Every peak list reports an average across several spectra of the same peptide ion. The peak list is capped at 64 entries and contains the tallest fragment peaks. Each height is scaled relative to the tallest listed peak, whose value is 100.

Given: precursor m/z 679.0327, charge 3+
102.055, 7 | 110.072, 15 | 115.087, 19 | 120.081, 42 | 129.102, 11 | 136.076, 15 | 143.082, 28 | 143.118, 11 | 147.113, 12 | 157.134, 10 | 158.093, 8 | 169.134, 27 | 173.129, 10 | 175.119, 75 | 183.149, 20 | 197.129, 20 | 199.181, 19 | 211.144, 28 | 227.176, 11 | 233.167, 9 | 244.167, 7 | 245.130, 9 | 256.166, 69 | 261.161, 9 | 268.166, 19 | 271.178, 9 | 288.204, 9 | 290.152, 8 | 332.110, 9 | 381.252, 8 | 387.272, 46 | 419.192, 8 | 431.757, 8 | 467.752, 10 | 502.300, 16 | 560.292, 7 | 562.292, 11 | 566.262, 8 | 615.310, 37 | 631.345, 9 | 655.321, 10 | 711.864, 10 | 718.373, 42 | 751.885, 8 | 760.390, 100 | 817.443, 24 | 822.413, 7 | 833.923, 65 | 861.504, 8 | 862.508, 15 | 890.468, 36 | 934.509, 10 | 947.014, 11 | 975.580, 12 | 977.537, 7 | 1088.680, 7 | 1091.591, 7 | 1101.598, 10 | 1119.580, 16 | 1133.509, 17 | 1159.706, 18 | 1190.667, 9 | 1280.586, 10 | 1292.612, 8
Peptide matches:
#1 AALLFPLADANVVSEDVLR plus a sodium ion in place of a proton (+21.982 Da), site not determined (prob. 99%)
Peak identities: [(102.055, "imm(E)"), (115.087, "a2"), (120.081, "imm(F)"), (143.082, "b2"), (158.093, "y1-NH3"), (175.119, "y1"), (183.149, "internal PL-CO"), (199.181, "internal LL-CO"), (211.144, "internal PL"), (227.176, "internal LL"), (233.167, "internal LF-CO"), (245.130, "internal FP"), (256.166, "b3"), (261.161, "internal LF"), (271.178, "y2-NH3"), (288.204, "y2"), (332.110, "internal SED"), (387.272, "y3"), (419.192, "internal PLAD[+21.9819]"), (502.300, "y4"), (631.345, "y5"), (655.321, "y12++"), (711.864, "y13++"), (718.373, "y6"), (751.885, "y14-NH3++"), (760.390, "y14++"), (817.443, "y7"), (833.923, "y15++"), (890.468, "y16++"), (934.509, "b9"), (947.014, "y17++"), (1091.591, "a11"), (1101.598, "y10"), (1119.580, "b11"), (1292.612, "y12-NH3")]

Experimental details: Species sampled: Escherichia coli. Spectra were acquired by HCD fragmentation.